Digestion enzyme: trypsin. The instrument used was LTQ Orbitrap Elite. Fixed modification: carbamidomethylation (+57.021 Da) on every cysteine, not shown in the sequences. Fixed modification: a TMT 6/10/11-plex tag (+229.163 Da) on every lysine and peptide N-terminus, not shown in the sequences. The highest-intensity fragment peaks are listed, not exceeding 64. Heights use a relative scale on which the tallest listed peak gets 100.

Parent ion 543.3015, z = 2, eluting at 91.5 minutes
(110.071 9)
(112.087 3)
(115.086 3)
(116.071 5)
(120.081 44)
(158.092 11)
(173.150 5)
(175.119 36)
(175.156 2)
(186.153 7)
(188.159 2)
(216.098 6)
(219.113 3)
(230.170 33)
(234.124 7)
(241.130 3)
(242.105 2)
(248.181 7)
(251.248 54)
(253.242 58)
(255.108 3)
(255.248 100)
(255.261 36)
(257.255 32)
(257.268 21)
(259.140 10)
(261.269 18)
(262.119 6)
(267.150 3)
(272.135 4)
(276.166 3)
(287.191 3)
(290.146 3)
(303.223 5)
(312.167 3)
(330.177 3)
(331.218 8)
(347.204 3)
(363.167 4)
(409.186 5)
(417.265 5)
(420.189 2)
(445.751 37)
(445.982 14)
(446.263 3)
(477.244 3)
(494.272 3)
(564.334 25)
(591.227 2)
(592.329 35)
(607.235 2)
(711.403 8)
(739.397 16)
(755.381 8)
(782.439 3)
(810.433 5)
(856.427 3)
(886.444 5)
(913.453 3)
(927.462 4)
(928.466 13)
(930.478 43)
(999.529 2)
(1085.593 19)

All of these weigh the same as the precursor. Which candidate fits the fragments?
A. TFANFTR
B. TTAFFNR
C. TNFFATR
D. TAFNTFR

C; TNFFATR.

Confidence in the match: almost certain
Labelled peaks:
175.119  y1
276.166  y2
347.204  y3
494.272  y4
755.381  y6
331.218  b1
592.329  b3
739.397  b4
810.433  b5
158.092  y1-NH3
259.140  y2-NH3
330.177  y3-NH3
477.244  y4-NH3
312.167  y5-H2O(2+)
303.223  a1
417.265  a2
564.334  a3
711.403  a4
782.439  a5
1085.593  precursor
409.186  internal-NFF
112.087  imm(R-NH3)
120.081  imm(F)
230.170  tag ion